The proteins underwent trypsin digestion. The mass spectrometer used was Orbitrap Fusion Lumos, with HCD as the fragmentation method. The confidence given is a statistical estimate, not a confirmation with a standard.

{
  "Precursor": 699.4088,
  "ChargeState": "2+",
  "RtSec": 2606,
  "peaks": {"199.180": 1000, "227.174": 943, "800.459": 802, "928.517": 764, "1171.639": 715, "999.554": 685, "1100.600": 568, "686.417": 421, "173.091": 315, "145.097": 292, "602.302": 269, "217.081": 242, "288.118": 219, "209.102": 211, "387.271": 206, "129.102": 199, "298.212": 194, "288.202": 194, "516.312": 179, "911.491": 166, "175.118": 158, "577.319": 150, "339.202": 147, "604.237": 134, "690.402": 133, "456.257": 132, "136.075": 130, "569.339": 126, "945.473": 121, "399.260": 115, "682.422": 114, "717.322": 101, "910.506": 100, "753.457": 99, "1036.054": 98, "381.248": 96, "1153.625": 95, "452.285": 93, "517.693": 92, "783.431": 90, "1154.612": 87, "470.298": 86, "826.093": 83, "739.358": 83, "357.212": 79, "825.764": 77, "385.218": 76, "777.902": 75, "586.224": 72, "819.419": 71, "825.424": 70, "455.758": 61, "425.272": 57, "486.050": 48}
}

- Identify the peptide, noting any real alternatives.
  LLATAQNGLEVLR
Confidence: 99%

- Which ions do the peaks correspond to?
  175.118 [y1] | 199.180 [a2] | 227.174 [b2] | 288.202 [y2] | 298.212 [b3] | 357.212 [internal LATA] | 381.248 [b4-H2O] | 387.271 [y3] | 399.260 [b4] | 452.285 [b5-H2O] | 455.758 [y8-H2O²⁺] | 470.298 [b5] | 516.312 [y4] | 577.319 [y11-H2O²⁺] | 686.417 [y6] | 690.402 [prec-H2O²⁺] | 783.431 [y7-NH3] | 800.459 [y7] | 910.506 [y8-H2O] | 911.491 [y8-NH3] | 928.517 [y8] | 999.554 [y9] | 1100.600 [y10] | 1153.625 [y11-H2O] | 1154.612 [y11-NH3] | 1171.639 [y11]
Further peaks fit a co-eluting peptide: TADMQAIATEGMSQGLDKDYLKADNAAIIAHTK (5+, m/z 699.15): 173.091 [b2] | 288.118 [b3] | 385.218 [y3] | 456.257 [y4] | 569.339 [y5] | 682.422 [y6] | 753.457 [y7]